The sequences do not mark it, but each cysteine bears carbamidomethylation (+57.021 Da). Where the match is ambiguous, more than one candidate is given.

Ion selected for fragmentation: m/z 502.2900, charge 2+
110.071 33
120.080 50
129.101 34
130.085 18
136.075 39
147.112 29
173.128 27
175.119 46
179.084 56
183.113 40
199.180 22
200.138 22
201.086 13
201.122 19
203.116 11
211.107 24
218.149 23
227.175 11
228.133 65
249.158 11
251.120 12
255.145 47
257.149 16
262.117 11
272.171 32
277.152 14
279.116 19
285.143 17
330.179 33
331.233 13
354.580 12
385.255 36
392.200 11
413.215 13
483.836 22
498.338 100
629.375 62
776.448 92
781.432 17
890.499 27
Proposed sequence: LNFMLLPR, firm, 99%
Mods: none
Backbone bonds with an ion: 6 of 7
Observed mass: 1002.565 Da
Order not fixed by the main ion series: L1-N2
Peaks accounted for:
110.071 33 unassigned
120.080 50 imm F
129.101 34 unassigned
130.085 18 unassigned
136.075 39 unassigned
147.112 29 unassigned
173.128 27 unassigned
175.119 46 y1
179.084 56 unassigned
183.113 40 unassigned
199.180 22 LL-CO internal
200.138 22 a2
201.086 13 unassigned
201.122 19 unassigned
203.116 11 unassigned
211.107 24 b2-NH3
218.149 23 unassigned
227.175 11 LL internal
228.133 65 b2
249.158 11 unassigned
251.120 12 FM-CO internal
255.145 47 y2-NH3
257.149 16 unassigned
262.117 11 NF internal
272.171 32 y2
277.152 14 unassigned
279.116 19 FM internal
285.143 17 unassigned
330.179 33 unassigned
331.233 13 unassigned
354.580 12 unassigned
385.255 36 y3
392.200 11 FML internal
413.215 13 unassigned
483.836 22 unassigned
498.338 100 y4
629.375 62 y5
776.448 92 y6
781.432 17 unassigned
890.499 27 unassigned

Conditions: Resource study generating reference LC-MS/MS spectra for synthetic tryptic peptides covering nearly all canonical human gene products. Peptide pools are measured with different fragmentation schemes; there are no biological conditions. Sample conditions: run type: standard. Fragmentation used: HCD. No biological sample was used; the peptides were synthesised.